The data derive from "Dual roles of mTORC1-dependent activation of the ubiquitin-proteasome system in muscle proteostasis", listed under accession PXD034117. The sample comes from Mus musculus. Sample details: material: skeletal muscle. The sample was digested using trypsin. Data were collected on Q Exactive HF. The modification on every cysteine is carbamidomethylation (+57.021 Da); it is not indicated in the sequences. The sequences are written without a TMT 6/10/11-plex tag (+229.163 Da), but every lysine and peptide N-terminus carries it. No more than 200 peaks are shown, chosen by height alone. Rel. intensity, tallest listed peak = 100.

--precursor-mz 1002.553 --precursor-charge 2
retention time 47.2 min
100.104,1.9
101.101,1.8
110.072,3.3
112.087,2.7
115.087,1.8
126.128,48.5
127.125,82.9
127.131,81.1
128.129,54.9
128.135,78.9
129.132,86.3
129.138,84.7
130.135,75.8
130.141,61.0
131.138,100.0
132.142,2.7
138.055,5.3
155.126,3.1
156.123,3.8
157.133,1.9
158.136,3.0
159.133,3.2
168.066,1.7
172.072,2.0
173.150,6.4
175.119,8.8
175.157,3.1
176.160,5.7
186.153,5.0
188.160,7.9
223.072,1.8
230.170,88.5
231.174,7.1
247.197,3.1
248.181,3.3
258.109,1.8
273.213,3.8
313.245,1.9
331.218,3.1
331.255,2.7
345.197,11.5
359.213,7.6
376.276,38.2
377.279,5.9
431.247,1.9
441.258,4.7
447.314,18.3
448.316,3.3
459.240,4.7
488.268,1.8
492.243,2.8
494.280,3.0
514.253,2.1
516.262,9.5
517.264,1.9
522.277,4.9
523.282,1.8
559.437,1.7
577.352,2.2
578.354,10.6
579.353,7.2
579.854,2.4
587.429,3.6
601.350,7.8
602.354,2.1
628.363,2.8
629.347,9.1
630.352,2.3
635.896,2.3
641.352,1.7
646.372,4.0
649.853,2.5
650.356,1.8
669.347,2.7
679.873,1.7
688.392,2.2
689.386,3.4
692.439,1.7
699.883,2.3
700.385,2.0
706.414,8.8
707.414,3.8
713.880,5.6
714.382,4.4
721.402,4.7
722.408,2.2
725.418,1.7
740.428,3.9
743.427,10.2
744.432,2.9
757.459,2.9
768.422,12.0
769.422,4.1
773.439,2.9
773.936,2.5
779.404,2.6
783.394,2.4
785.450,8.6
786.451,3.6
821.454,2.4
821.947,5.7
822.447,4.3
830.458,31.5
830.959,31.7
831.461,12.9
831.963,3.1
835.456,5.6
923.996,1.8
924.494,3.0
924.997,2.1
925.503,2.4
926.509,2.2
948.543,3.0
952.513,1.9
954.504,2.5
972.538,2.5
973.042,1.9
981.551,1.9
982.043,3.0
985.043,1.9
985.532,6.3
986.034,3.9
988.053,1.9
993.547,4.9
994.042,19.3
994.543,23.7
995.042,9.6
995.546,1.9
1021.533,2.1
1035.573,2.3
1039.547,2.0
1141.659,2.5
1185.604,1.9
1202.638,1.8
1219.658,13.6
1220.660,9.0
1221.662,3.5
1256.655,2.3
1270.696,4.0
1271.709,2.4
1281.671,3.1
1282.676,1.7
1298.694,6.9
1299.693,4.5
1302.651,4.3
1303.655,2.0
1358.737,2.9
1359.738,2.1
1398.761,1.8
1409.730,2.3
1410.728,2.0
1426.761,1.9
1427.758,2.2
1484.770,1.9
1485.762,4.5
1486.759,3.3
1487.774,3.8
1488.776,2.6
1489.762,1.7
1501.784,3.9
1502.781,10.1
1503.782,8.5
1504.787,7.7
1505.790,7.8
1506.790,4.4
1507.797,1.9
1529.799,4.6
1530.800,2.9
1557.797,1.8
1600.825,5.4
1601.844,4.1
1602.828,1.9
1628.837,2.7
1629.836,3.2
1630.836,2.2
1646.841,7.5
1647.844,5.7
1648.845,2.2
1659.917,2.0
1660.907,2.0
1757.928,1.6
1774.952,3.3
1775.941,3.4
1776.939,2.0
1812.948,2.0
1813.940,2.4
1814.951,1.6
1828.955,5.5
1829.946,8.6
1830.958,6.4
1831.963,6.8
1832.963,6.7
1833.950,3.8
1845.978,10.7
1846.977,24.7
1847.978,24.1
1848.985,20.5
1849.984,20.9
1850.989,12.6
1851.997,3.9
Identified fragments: 376.276: y1 +K | 447.314: y2 +A | 578.354: y3 +M | 706.414: y4 +Q | 835.456: y5 +E | 948.543: y6 +L | 1035.573: y7 +S | 1219.658: y9 +PS | 773.439: y12^2+ +GIR | 1659.917: y13 +N | 830.458: y13^2+ | 345.197: b1 +D | 459.240: b2 +N | 516.262: b3 +G | 629.347: b4 +I | 785.450: b5 +R | 1298.694: b10 | 649.853: b10^2+ | 1426.761: b11 +Q | 713.880: b11^2+ | 1557.797: b12 +M | 779.404: b12^2+ | 1628.837: b13 +A | 689.386: y4-NH3 | 1202.638: y9-NH3 | 1358.737: y10-NH3 | 679.873: y10-NH3^2+ | 821.454: y13-H2O^2+ | 821.947: y13-NH3^2+ | 768.422: b5-NH3 | 952.513: b7-NH3 | 1039.547: b8-NH3 | 1281.671: b10-NH3 | 1409.730: b11-NH3 | 431.247: a2 | 488.268: a3 | 601.350: a4 | 757.459: a5 | 1270.696: a10 | 1398.761: a11 | 1529.799: a12 | 1600.825: a13 | 993.547: precursor-H2O^2+ | 994.042: precursor-NH3^2+ | 172.072: internal NG | 258.109: internal EQ | 441.258: internal NGIR | 514.253: internal PSSLE | 112.087: immonium R-NH3 | 230.170: tag ion | 126.128: reporter | 127.125: reporter | 127.131: reporter | 128.129: reporter | 128.135: reporter | 129.132: reporter | 129.138: reporter | 130.135: reporter | 130.141: reporter | 131.138: reporter | 132.142: reporter iso1 | 231.174: tag ion iso1 | 377.279: y1 iso1 | 448.316: y2 iso1 | 517.264: b3 iso1 | 579.353: y3 iso1 | 602.354: a4 iso1 | 630.352: b4 iso1 | 650.356: b10^2+ iso1 | 707.414: y4 iso1 | 714.382: b11^2+ iso1 | 769.422: b5-NH3 iso1 | 773.936: y12^2+ iso1 | 786.451: b5 iso1 | 822.447: y13-NH3^2+ iso1 | 830.959: y13^2+ iso1 | 831.461: y13^2+ iso2 | 831.963: y13^2+ iso3 | 994.543: precursor-NH3^2+ iso1 | 995.042: precursor-NH3^2+ iso2 | 995.546: precursor-NH3^2+ iso3 | 1220.660: y9 iso1 | 1221.662: y9 iso2 | 1271.709: a10 iso1 | 1282.676: b10-NH3 iso1 | 1299.693: b10 iso1 | 1359.738: y10-NH3 iso1 | 1410.728: b11-NH3 iso1 | 1427.758: b11 iso1 | 1530.800: a12 iso1 | 1629.836: b13 iso1 | 1630.836: b13 iso2 | 1660.907: y13 iso1
Rank 1: DNGIRPSSLEQMAK [very high]
Monoisotopic mass: 2003.0876 Da; Explained intensity: 74%; Protein's organism: Mus musculus; Observed mass: 2003.091 Da; Stretches of unproven order: P6-S7